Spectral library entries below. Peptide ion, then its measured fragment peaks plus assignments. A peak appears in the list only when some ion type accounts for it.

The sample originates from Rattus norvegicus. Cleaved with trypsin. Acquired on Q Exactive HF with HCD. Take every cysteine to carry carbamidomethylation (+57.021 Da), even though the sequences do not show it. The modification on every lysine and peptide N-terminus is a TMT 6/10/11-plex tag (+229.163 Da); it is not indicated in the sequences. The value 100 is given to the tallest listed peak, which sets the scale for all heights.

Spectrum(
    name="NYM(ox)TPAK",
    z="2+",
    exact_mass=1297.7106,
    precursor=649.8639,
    mz_array=[617.864, 230.170, 544.365, 479.282, 376.276, 344.214, 691.367, 507.281, 645.416, 316.218, 590.316, 955.520, 728.458, 628.385, 755.371],
    intensity_array=[100, 16, 11, 10, 8, 6, 5, 4, 4, 4, 3, 3, 3, 3, 2],
    ion=["parent-CH4SO^2", "tag ion", "y3", "a2", "y1", "b1", "b4-CH4SO", "b2", "y4", "a1", "b3-CH4SO", "y6", "y5-CH4SO", "y4-NH3", "b4"]
)
Reliability: 99%

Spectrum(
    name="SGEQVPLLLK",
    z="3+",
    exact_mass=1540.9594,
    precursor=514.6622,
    mz_array=[376.276, 631.326, 230.170, 489.361, 602.446, 730.394, 812.581, 503.264, 102.056, 702.399, 715.530, 603.328, 940.525, 101.072],
    intensity_array=[100, 33, 32, 28, 22, 21, 15, 9, 7, 7, 5, 5, 3, 3],
    ion=["y1", "b4", "tag ion", "y2", "y3", "b5", "y5", "b3", "E immonium", "a5", "y4", "a4", "b7", "Q immonium"]
)
Reliability: 99%

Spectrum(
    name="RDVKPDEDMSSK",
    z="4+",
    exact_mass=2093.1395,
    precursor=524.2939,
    mz_array=[471.930, 390.573, 376.276, 463.307, 230.171, 550.340, 681.383, 925.443, 515.615, 520.039, 519.788, 699.384, 104.053, 544.619, 102.055, 470.801, 585.351, 251.153, 319.880, 433.590],
    intensity_array=[100, 64, 61, 60, 55, 50, 25, 14, 13, 12, 12, 10, 10, 9, 9, 9, 8, 7, 7, 6],
    ion=["b8^3", "b6^3", "y1", "y2", "tag ion", "y3", "y4", "y6", "b9^3", "parent-NH3^4", "parent-H2O^4", "internal-KPDE", "M immonium", "b10^3", "E immonium", "b4-NH3^2", "b6^2", "b2^2", "b4^3", "b7^3"]
)
Reliability: 99%

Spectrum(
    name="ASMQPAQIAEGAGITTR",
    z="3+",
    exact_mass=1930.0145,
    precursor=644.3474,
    mz_array=[647.339, 230.171, 875.460, 675.379, 297.157, 301.207, 804.424, 175.120, 988.540, 915.489, 943.483, 101.071, 519.278, 547.321, 273.212, 618.356, 815.431, 102.055, 388.238],
    intensity_array=[100, 84, 50, 41, 40, 35, 33, 32, 31, 30, 25, 24, 20, 19, 15, 12, 9, 8, 8],
    ion=["b4", "tag ion", "y9", "y7", "internal-QPA", "b1", "y8", "y1", "y10", "a7", "b7", "Q immonium", "b3", "y5", "a1", "y6", "b6", "E immonium", "b2"]
)
Reliability: 99%

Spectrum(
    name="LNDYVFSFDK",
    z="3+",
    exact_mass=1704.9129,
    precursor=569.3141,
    mz_array=[120.081, 572.325, 735.389, 491.303, 376.276, 136.076, 834.456, 725.405, 638.372, 207.113, 872.474, 230.171, 235.108, 806.460, 707.389, 544.329, 343.255, 1050.553, 981.534, 457.299, 854.463, 217.098, 319.691, 354.203, 263.105, 1068.554],
    intensity_array=[100, 61, 58, 46, 40, 34, 34, 27, 24, 20, 16, 15, 8, 7, 5, 4, 4, 4, 4, 3, 3, 3, 2, 2, 1, 1],
    ion=["F immonium", "b3", "b4", "y2", "y1", "Y immonium", "b5", "y4", "y3", "internal-FS-CO", "y5", "tag ion", "internal-FS", "a5", "y4-H2O", "a3", "b1", "b7-H2O", "b6", "b2", "y5-H2O", "internal-FS-H2O", "y3^2", "y4-H2O^2", "internal-FD", "b7"]
)
Reliability: 99%